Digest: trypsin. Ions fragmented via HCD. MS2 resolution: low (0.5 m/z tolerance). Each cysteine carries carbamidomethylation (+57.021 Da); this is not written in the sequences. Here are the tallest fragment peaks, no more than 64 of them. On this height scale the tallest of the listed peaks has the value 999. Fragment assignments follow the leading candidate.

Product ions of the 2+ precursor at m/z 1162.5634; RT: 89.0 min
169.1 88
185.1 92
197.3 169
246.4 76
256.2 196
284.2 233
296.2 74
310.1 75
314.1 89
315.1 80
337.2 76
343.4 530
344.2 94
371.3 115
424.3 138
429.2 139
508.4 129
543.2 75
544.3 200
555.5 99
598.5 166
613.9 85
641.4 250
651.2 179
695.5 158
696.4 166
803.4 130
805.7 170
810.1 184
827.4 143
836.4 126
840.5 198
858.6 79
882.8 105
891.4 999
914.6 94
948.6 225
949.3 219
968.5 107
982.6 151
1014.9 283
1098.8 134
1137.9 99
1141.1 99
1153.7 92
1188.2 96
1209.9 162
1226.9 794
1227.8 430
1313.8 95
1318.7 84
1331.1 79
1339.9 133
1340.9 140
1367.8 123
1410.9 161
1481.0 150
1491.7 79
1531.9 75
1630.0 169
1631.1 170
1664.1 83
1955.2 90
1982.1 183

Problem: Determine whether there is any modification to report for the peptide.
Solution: Yes, it has cyclisation to pyroglutamate on the N-terminus.

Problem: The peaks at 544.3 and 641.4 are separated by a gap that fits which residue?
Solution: That is a gap of 97.1, so it matches proline (P) (residue mass 97.1).

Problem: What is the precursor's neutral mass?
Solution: Evaluating 2 × (m/z − 1.00728) gives 2323.112 Da.

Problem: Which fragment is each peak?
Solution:
y2 +VK 246.4
y3 +P 343.4
y6 +PGT 598.5
y7 +P 695.5
y8 +Y 858.6
y9 +R 1014.9
y11 +PD 1226.9
y11^2 613.9
y12 +L 1339.9
y13 +A 1410.9
y16^2 +PWS 891.4
y17^2 +D 948.6
b4 429.2
b5 +D 544.3
b6 +P 641.4
b7 +W 827.4
b8 +S 914.6
b14 1630.0
b18 1982.1
y8-H2O 840.5
y14-NH3 1481.0
b3-H2O 296.2
b9-NH3 968.5
a2 185.1
precursor-H2O^2 1153.7
y11 isotope 1227.8
y12 isotope 1340.9
b14 isotope 1631.1

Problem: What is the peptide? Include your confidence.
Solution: [Gln->pyro-Glu]-QTTDDPWSALPDRYPPGTPVK (secure, 99%)

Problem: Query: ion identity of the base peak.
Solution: m/z 891.4 is y16^2: the last 16 residues (PWSALPDRYPPGTPVK), charge 2+.